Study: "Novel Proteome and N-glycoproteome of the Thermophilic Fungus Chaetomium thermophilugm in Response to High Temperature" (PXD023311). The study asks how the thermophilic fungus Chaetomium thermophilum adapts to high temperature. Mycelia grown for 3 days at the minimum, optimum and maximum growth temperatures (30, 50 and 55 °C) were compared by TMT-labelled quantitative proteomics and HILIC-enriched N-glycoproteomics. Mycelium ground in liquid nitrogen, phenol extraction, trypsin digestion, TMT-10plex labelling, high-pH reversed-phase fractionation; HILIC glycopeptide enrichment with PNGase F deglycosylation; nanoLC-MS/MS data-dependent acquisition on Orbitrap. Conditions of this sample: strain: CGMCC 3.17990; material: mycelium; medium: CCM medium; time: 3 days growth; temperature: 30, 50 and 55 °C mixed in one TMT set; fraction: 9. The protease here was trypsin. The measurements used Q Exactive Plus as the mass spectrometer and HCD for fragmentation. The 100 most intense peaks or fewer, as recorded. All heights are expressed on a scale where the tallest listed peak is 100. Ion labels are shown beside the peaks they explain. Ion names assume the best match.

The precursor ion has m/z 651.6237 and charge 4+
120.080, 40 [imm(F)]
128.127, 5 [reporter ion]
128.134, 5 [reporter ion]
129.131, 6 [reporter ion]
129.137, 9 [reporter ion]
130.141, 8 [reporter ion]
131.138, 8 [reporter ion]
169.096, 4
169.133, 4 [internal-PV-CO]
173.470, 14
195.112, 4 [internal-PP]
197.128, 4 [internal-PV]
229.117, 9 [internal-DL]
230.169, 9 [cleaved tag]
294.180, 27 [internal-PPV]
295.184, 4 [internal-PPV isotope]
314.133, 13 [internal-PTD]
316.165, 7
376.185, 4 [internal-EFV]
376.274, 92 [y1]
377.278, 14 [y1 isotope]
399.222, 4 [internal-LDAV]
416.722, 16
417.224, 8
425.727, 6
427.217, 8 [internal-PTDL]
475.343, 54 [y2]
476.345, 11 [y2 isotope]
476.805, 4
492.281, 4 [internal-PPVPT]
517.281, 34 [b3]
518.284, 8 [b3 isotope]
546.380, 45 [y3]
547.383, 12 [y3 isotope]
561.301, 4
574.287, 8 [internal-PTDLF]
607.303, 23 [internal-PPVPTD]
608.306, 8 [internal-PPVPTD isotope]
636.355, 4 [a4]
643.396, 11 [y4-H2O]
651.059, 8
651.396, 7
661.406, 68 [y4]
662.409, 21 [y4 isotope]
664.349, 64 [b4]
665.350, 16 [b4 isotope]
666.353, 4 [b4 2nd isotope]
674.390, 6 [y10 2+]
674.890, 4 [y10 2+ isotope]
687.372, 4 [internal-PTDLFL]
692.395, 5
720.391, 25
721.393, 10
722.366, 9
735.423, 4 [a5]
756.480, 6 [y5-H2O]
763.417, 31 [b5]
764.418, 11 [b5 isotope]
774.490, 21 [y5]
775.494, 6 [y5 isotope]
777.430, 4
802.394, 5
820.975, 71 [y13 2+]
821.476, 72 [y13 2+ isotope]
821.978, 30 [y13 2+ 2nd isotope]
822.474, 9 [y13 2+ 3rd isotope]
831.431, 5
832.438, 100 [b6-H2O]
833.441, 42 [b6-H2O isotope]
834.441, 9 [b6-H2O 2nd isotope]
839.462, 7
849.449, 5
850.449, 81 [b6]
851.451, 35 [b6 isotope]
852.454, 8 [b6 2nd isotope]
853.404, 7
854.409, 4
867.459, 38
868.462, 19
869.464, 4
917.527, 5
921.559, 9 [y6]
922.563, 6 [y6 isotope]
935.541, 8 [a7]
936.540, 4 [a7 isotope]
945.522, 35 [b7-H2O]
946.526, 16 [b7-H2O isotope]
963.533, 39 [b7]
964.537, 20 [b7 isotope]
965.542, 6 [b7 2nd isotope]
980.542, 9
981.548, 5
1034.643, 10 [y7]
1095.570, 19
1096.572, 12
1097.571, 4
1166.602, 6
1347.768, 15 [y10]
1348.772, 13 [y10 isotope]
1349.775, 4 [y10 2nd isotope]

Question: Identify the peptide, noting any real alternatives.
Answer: (+229.16)-SAEFVSIPPVPTDLFLDAVK(+229.16) 0.99

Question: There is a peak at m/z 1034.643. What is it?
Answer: m/z 1034.643 represents y7, namely the last 7 residues (LFLDAVK), charge 1+.

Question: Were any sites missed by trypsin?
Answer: The peptide contains none.